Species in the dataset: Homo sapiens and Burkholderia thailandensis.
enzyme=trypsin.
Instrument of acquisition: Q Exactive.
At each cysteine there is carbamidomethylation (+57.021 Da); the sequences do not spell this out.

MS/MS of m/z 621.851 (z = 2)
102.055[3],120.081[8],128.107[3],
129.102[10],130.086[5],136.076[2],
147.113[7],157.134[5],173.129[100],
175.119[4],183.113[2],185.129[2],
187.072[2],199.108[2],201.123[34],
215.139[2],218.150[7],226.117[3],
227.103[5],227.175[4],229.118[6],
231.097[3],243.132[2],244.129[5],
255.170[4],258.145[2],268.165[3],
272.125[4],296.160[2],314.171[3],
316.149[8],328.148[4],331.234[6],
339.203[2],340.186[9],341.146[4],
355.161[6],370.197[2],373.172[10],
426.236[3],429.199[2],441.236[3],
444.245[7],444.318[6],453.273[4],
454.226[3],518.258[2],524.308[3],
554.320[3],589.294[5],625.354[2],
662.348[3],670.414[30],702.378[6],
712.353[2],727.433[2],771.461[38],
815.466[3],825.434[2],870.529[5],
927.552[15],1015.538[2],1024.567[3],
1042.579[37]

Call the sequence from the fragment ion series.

The precursor ion at m/z 621.851 carries charge 2+, so its neutral mass is 1241.687 Da.

Series: y; read from: C-terminus; start: water plus a proton (19.018):
y1 147.113: +128.095 = K
y2 218.150: +71.037 = A
y3 331.234: +113.084 = L/I
y4 444.318: +113.084 = L/I
y6 670.414: +226.096 = possibly E + P (order not shown)
y7 771.461: +101.047 = T
y8 870.529: +99.068 = V
y9 927.552: +57.023 = G
y10 1042.579: +115.027 = D
The whole peptide (MH+) lies 200.12 above the last y ion, matching possibly L/I + S, or T + V (order not shown)

From the N-terminus, the b series, with one proton (1.007) as its origin:
b2 201.123: +200.116 = possibly L/I + S, or T + V (order not shown)
b3 316.149: +115.026 = D
b4 373.172: +57.023 = G

Together the steps give [gap 200.116]DGVT[gap 226.096]LLAK, with each open stretch written as its mass. L = Leu or Ile.

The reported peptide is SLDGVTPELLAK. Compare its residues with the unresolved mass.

SL weighs 200.116, for the gap of 200.116.
PE weighs 226.095, for the gap of 226.096.
Peptide mass: 1241.687 Da (calculated).

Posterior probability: 99%
Fragment matches: 102.055 E immonium, 129.102 y(1)-H2O, 130.086 y(1)-NH3, 147.113 y(1), 157.134 int LA-CO, 173.129 a(2), 183.113 b(2)-H2O, 185.129 int LA, 199.108 int TP, 201.123 b(2), 215.139 int EL-CO, 218.150 y(2), 227.103 int PE, 227.175 int LL, 229.118 int LD, 243.132 int EL, 258.145 int GVT, 272.125 int DGV, 316.149 b(3), 328.148 int TPE, 331.234 y(3), 340.186 int PEL, 355.161 b(4)-H2O, 373.172 b(4), 441.236 int TPEL, 444.318 y(4), 453.273 int PELL, 454.226 b(5)-H2O, 524.308 int PELLA, 670.414 y(6), 771.461 y(7), 870.529 y(8), 927.552 y(9), 1024.567 y(10)-H2O, 1042.579 y(10)